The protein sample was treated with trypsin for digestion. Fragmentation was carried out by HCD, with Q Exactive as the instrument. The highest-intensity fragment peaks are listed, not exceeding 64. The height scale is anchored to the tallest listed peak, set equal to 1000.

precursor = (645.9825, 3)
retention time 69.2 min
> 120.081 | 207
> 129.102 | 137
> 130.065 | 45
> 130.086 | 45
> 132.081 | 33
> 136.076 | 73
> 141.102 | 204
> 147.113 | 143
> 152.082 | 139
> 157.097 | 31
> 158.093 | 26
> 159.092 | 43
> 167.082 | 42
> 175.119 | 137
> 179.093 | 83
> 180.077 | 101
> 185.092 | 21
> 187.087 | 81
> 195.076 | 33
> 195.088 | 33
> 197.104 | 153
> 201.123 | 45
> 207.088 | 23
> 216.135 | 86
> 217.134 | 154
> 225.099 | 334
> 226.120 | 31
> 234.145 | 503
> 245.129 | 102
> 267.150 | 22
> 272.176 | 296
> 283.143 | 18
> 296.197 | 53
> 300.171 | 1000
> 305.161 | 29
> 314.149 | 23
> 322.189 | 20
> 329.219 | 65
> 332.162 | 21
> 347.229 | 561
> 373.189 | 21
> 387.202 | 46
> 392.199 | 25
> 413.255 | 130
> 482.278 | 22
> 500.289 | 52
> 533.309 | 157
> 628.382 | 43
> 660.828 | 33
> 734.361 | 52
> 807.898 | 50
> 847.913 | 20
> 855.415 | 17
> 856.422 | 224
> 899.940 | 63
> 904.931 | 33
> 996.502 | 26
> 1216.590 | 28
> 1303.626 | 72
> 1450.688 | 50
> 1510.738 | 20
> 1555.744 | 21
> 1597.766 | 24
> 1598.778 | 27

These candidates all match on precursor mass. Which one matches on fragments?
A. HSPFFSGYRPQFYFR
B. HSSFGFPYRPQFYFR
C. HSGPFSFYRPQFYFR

A, namely HSPFFSGYRPQFYFR.

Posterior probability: 0.99
Annotation: 225.099 b2+; 856.422 y13++; 120.081 imm(F); 197.104 a2+; 175.119 y1+; 136.076 imm(Y); 1303.626 y10-NH3+; 899.940 y14++; 734.361 y11++; 1450.688 y11-NH3+; 807.898 y12++; 660.828 y10++; 305.161 y2-NH3+; 1216.590 y9-NH3+; 1598.778 y12-NH3+ M+1; 158.093 y1-NH3+; 996.502 y7-NH3+; 392.199 int(PFF); 1597.766 y12-NH3+; 207.088 b2-H2O+; 314.149 int(SPF-H2O); 332.162 int(SPF); 373.189 int(PQF); 322.189 y2+; 847.913 y13-NH3++